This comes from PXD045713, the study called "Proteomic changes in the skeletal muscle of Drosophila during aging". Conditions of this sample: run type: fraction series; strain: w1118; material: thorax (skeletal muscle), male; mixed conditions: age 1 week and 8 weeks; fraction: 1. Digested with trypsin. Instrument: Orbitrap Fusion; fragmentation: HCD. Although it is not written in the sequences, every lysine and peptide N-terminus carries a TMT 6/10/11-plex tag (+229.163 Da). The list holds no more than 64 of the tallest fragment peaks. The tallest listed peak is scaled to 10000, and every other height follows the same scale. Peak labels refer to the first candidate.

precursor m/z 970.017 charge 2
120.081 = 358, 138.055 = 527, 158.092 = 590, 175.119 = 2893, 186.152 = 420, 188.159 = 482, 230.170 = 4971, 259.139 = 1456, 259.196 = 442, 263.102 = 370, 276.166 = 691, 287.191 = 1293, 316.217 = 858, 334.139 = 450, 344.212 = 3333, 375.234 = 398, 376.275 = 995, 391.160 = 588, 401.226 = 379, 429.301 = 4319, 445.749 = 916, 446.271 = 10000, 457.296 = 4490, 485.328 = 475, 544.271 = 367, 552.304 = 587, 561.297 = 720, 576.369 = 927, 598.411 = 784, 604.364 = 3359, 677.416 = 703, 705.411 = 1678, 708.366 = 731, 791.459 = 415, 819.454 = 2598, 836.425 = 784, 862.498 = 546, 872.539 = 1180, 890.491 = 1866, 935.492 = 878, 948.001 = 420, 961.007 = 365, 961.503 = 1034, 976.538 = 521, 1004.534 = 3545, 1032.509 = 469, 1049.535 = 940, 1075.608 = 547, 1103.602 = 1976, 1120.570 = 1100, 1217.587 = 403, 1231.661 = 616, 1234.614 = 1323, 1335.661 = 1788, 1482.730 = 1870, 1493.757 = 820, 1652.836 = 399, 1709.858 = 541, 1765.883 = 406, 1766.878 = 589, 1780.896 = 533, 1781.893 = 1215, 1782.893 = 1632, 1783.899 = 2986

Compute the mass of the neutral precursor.
1938.019 Da = 2 × (m/z − 1.00728).

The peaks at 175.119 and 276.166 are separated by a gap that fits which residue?
The interval measures 101.047 and matches threonine (T), residue mass 101.048.

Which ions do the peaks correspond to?
| m/z | ion |
|---|---|
| 175.119 | y1+ |
| 276.166 | y2+ |
| 375.234 | y3+ |
| 446.271 | y4+ |
| 561.297 | y5+ |
| 708.366 | y6+ |
| 836.425 | y7+ |
| 935.492 | y8+ |
| 1049.535 | y9+ |
| 1120.570 | y10+ |
| 1234.614 | y11+ |
| 1335.661 | y12+ |
| 1482.730 | y13+ |
| 1652.836 | y15+ |
| 287.191 | b1+ |
| 344.212 | b2+ |
| 457.296 | b3+ |
| 604.364 | b4+ |
| 705.411 | b5+ |
| 819.454 | b6+ |
| 890.491 | b7+ |
| 1004.534 | b8+ |
| 1103.602 | b9+ |
| 1231.661 | b10+ |
| 1493.757 | b12+ |
| 158.092 | y1-NH3+ |
| 259.139 | y2-NH3+ |
| 544.271 | y5-NH3+ |
| 1032.509 | y9-NH3+ |
| 1217.587 | y11-NH3+ |
| 259.196 | a1+ |
| 316.217 | a2+ |
| 429.301 | a3+ |
| 576.369 | a4+ |
| 677.416 | a5+ |
| 791.459 | a6+ |
| 862.498 | a7+ |
| 976.538 | a8+ |
| 1075.608 | a9+ |
| 961.007 | parent-H2O++ |
| 961.503 | parent-NH3++ |
| 263.102 | FD internal |
| 334.139 | FDA internal |
| 391.160 | QFD internal |
| 120.081 | Imm-F |
| 230.170 | whole tag |

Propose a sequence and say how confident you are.
GGIFTNANVQFDAVTR - 99%